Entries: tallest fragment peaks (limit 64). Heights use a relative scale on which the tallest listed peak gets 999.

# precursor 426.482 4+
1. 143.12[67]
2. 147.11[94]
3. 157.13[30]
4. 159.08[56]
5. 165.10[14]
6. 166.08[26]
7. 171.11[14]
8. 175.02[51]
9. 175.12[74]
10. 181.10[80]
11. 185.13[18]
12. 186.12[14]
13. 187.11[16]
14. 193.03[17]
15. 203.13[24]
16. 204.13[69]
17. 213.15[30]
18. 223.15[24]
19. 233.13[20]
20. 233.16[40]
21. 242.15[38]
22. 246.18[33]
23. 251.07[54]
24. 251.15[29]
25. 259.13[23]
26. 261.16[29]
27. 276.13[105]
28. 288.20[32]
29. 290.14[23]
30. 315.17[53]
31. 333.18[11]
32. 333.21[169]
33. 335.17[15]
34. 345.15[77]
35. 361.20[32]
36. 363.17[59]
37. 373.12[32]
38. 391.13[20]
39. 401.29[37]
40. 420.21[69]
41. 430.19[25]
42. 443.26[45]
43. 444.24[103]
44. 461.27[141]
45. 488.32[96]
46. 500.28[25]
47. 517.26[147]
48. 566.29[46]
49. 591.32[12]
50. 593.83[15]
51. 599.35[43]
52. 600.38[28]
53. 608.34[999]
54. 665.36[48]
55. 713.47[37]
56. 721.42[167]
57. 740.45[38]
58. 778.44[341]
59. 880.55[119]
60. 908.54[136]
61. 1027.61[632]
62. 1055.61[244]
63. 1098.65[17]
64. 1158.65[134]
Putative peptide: LRISNRPAFMPSEGK (0.50) or LRLSNRPAFMPSEGK (0.50)
Peaks accounted for for the leading candidate: 147.11 is y1 | 186.12 is y2-H2O | 187.11 is y2-NH3 | 204.13 is y2 | 259.13 is y5^2+ | 315.17 is y3-H2O | 333.18 is y3 | 420.21 is y4 | 517.26 is y5 | 593.83 is b10^2+ | 740.45 is b6 | 880.55 is a8 | 908.54 is b8 | 1027.61 is a9 | 1055.61 is b9

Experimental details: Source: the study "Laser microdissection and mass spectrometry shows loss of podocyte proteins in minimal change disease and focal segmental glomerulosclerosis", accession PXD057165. Taxonomy: Homo sapiens. FFPE kidney sections on PEN slides, deparaffinized; glomeruli laser-microdissected; proteins extracted by heating at 98°C in Tris/zwittergent, reduced with TCEP, alkylated with iodoacetamide, digested with trypsin/LysC; label-free LC-MS/MS on Q Exactive. Sample conditions: material: kidney glomeruli (laser-microdissected, FFPE biopsy); clinical group: membranous nephropathy. Proteolysis was carried out with trypsin. Spectrometer: Q Exactive.